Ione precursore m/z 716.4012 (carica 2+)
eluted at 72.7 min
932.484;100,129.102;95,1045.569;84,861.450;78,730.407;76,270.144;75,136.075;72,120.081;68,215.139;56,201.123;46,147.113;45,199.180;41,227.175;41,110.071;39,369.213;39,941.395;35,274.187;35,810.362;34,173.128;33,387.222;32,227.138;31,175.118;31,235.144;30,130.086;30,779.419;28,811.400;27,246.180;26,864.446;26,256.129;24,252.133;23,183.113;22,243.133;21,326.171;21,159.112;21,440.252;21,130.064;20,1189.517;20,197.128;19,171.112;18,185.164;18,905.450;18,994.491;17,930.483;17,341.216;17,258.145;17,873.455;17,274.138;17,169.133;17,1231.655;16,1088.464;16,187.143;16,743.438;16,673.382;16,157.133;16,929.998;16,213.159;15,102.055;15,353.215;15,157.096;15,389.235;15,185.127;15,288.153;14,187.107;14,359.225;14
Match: ISSVLAMGGNLIEK (fairly high)
Formula: C62H110N16O20S; Precursor mass error: +5.3 ppm; Bonds covered: 9 of 13; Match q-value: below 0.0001; Precursor neutral mass: 1430.788 Da
Interpreted peaks:
147.113,y1
389.235,y3
673.382,y6
730.407,y7
861.450,y8
932.484,y9
1045.569,y10
1231.655,y12
201.123,b2
288.153,b3
387.222,b4
129.102,y1-H2O
130.086,y1-NH3
258.145,y2-H2O
183.113,b2-H2O
270.144,b3-H2O
369.213,b4-H2O
173.128,a2
359.225,a4
256.129,int. SSV-H2O
274.138,int. SSV
341.216,int. NLI
102.055,imm. E

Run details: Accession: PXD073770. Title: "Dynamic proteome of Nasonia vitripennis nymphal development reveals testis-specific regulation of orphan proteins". Sample: Nasonia vitripennis. The protein sample was treated with trypsin for digestion. The experiment used Q Exactive HF as its mass spectrometer.